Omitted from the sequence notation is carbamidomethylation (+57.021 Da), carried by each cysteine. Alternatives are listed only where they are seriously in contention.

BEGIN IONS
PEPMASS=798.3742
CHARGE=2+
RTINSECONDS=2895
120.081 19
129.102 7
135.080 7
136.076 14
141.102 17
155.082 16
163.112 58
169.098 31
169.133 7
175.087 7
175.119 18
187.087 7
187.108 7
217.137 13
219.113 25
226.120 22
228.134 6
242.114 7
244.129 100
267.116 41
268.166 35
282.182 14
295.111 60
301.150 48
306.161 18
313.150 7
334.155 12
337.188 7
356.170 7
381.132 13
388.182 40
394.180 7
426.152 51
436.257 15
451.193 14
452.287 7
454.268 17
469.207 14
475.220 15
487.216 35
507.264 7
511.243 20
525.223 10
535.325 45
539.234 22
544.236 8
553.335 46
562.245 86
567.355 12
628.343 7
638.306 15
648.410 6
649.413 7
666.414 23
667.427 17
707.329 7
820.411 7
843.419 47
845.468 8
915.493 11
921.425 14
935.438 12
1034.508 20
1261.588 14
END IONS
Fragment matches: imm. Y 136.076; PA-CO internal 141.102; GP internal 155.082; PA internal 169.098; y3-H2O 226.120; SGP internal 242.114; y3 244.129; a2 267.116; PAI internal 282.182; b2 295.111; y4 301.150; SGPA internal 313.150; y5 388.182; b3 426.152; y6 475.220; a4 511.243; b4 539.234; y7-H2O 544.236; y7 562.245; b5 638.306; y10 843.419; b8 921.425; b9 1034.508
Plausible peptides:
1) YMMIVDPAISSSGPAG: 99%
Modifications: none; Chemical formula: C69H110N16O23S2; Monoisotopic mass: 1594.7371 Da; Intensity explained: 53%; Neutral mass: 1594.734 Da; Order not fixed by the main ion series: Y1-M2, P7-A8, P14-G16

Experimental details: Taxonomy: Homo sapiens. Precursors were fragmented using HCD.